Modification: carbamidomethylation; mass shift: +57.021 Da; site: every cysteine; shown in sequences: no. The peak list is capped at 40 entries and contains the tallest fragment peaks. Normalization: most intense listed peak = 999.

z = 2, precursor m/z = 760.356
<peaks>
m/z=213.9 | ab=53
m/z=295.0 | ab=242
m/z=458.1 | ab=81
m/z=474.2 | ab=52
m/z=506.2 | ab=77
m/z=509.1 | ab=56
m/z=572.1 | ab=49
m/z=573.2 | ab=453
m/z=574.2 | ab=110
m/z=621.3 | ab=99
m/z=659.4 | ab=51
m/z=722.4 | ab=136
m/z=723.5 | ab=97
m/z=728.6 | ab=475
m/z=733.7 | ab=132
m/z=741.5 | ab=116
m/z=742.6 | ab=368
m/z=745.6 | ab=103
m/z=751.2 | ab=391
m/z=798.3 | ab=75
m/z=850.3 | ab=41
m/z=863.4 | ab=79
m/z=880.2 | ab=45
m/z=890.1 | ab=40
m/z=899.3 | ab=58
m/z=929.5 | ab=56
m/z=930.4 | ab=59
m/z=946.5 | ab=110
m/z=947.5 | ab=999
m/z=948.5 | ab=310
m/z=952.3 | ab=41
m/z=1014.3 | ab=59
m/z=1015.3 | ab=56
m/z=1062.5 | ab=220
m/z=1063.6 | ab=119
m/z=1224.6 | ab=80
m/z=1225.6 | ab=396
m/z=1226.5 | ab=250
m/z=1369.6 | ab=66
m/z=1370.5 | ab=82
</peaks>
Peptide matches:
1. FM(+15.99)YDPQTDQNIK(+4.03) (near certain, 99%)
Modified residues: oxidation on M2 and a SILAC label on K12; Molecular formula: C66H94[2H]4N16O23S; Monoisotopic mass: 1518.6963 Da; Intensity explained: 68%; From protein: Ubiquitin carboxyl-terminal hydrolase 7 (USP7, Q93009)
Peaks accounted for:
506.2  y4+
621.3  y5+
722.4  y6+
850.3  y7+
947.5  y8+
474.2  y8++
1062.5  y9+
1225.6  y10+
295.0  b2+
458.1  b3+
573.2  b4+
798.3  b6+
899.3  b7+
1014.3  b8+
1369.6  b11+
929.5  y8-H2O+
930.4  y8-NH3+
751.2  prec-H2O++
574.2  b4+ iso1
948.5  y8+ iso1
1063.6  y9+ iso1
1226.5  y10+ iso1

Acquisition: The sample was taken from Homo sapiens. Affinity purification of GFP-tagged H/ACA RNP proteins (NAF1, NHP2, GAR1) from inducible HEK293 cells with SILAC labelling against control cells without the tagged protein. The aim is to map the interactome and the assembly intermediates of box H/ACA RNPs. Sample details: strain: Flp-In T-REx 293; material: cells; time: 3 h induction. Proteins were cut into peptides with trypsin. Measured on LTQ Orbitrap Elite. Fragment masses are of low resolution, good to about 0.5 m/z.